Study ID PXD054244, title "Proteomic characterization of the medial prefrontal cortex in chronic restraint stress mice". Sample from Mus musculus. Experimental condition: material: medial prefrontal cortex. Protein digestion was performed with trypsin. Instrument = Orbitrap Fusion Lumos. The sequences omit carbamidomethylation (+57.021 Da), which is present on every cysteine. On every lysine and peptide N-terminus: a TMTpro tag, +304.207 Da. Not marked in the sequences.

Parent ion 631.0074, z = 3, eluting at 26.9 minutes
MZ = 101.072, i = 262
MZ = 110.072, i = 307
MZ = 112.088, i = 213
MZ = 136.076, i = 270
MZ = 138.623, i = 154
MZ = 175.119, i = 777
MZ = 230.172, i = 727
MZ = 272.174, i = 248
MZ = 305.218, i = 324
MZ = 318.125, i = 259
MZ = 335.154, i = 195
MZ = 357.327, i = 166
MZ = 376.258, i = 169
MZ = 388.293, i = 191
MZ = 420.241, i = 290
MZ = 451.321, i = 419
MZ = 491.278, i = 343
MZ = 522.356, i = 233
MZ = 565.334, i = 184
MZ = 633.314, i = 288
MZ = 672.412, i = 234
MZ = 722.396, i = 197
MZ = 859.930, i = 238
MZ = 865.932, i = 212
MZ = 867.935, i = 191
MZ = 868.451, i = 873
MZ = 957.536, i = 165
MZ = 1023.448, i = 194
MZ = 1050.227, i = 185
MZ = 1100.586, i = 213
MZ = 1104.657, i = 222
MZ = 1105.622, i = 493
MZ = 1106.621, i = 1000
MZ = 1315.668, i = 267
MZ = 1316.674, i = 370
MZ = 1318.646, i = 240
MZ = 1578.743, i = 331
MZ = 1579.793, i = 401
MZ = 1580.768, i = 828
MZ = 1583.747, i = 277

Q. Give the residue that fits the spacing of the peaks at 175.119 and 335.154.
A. Difference 160.035, in line with cysteine (C) with carbamidomethylation (residue mass 160.031).

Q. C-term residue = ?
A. Arginine (R).

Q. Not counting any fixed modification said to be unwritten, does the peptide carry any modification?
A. Negative.

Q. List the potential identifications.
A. DKNYENALCR
Estimated probability: 99%
Other possibilities: none

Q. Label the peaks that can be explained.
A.
175.119: y1
335.154: y2
633.314: y5
420.241: b1
565.334: b4(2+)
722.396: b7(2+)
318.125: y2-NH3
112.088: imm. R-NH3
136.076: imm. Y
305.218: whole tag

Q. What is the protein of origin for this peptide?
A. Cytochrome c oxidase assembly protein COX19 (Cox19, Q8K0C8), residues 43 to 52.

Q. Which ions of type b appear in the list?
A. b1, b4 and b7.